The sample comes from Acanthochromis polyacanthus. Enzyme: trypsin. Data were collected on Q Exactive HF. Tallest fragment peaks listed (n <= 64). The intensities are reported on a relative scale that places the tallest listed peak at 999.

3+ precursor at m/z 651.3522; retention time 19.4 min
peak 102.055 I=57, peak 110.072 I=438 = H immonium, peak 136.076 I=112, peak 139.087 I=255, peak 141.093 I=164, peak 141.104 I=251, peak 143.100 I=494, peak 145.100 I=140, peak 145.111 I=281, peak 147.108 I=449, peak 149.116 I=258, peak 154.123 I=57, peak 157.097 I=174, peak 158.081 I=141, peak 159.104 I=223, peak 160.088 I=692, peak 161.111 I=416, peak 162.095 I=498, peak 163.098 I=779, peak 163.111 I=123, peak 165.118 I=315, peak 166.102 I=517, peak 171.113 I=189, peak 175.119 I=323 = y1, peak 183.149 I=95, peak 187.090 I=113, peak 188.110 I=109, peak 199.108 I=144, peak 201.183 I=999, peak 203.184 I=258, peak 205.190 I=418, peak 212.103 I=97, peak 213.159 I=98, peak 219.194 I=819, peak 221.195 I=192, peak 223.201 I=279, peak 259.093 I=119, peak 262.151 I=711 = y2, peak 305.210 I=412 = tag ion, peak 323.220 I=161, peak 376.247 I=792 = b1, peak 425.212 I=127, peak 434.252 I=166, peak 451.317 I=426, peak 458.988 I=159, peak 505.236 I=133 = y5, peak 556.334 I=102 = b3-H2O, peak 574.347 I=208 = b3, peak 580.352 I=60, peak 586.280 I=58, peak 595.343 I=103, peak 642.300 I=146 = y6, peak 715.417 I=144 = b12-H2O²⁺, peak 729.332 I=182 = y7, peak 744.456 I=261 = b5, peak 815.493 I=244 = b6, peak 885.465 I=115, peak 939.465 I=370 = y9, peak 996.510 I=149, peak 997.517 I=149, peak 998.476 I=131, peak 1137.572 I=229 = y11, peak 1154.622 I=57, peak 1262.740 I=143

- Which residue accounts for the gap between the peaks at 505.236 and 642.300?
  The observed gap, 137.064, agrees with the residue mass of histidine (H), 137.059.

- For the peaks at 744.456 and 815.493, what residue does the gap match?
  The residue matching the gap of 71.037 is alanine (A), residue mass 71.037.

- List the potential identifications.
  1. [iTRAQ8plex]-APTLGAPTPLSHAGDSR, very strong

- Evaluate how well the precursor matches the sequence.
  The theoretical value, m/z 651.3549, yields a relative error of -4.2 ppm.

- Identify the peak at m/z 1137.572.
  m/z 1137.572 = y11; the last 11 residues (PTPLSHAGDSR), charge 1+.

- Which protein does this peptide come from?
  Phosphatidylinositol-4-phosphate 5-kinase, type I, alpha, b (A0A3Q1FXD5), residues 436 to 452.